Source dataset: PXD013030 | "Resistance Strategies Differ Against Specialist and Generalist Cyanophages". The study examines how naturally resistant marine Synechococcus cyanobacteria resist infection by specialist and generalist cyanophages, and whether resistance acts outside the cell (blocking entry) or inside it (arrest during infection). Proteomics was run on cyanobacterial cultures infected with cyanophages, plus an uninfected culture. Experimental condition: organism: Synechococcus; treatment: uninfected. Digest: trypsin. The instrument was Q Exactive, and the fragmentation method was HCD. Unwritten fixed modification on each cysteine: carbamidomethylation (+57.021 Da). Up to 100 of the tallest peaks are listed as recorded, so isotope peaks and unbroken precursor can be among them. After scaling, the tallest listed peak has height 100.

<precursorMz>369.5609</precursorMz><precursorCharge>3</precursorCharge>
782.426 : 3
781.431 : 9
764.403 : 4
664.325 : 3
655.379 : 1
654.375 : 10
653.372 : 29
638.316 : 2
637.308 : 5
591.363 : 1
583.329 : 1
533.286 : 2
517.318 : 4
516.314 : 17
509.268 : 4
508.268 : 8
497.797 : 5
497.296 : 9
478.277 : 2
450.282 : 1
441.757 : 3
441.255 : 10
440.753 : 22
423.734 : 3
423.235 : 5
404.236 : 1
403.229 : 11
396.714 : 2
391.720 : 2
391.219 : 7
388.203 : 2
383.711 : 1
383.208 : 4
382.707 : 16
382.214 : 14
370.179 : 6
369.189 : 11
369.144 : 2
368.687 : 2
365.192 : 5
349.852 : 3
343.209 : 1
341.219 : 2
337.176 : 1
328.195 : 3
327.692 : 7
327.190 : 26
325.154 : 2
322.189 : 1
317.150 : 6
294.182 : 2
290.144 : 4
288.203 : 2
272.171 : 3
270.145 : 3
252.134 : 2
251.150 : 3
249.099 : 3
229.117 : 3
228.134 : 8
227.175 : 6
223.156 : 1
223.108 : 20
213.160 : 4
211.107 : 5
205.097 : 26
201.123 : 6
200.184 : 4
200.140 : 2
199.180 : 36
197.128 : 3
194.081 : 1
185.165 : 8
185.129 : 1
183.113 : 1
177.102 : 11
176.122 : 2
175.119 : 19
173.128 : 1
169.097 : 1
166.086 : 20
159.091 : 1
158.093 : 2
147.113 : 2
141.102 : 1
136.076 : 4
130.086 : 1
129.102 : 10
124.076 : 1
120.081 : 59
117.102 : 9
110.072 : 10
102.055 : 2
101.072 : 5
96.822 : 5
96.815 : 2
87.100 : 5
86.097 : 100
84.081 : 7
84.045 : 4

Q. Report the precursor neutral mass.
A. Evaluating 3 × (m/z − 1.00728) gives 1105.661 Da.

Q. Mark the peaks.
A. immonium Q-NH3 (84.045), immonium L/I (86.097), immonium L/I isotope (87.100), immonium Q (101.072), immonium H (110.072), y1-NH3 (158.093), y1 (175.119), y1 isotope (176.122), IV-CO internal (185.165), a2 (199.180), VQ-CO internal (200.140), a2 isotope (200.184), ID-CO internal (201.123), IV internal (213.160), HL-CO internal (223.156), b2 (227.175), VQ internal (228.134), ID internal (229.117), HL internal (251.150), y2 (290.144), y5++ (327.190), y5++ isotope (327.692), y5++ 2nd isotope (328.195), IVQ internal (341.219), VQH internal (365.192), y6-H2O++ (382.214), y6-NH3++ (382.707), y6-NH3++ isotope (383.208), y6-NH3++ 2nd isotope (383.711), y6++ (391.219), y6++ isotope (391.720), y3 (403.229), y3 isotope (404.236), y7++ (440.753), y7++ isotope (441.255), y7++ 2nd isotope (441.757), IVQH internal (478.277), y8++ (497.296), y8++ isotope (497.797), y4 (516.314), y4 isotope (517.318), b5 (591.363), y5 (653.372), y5 isotope (654.375), y5 2nd isotope (655.379), y6-NH3 (764.403), y6 (781.431)

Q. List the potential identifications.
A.
  LIVQHLIDR: very high, 99%

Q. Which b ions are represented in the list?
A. b2 and b5.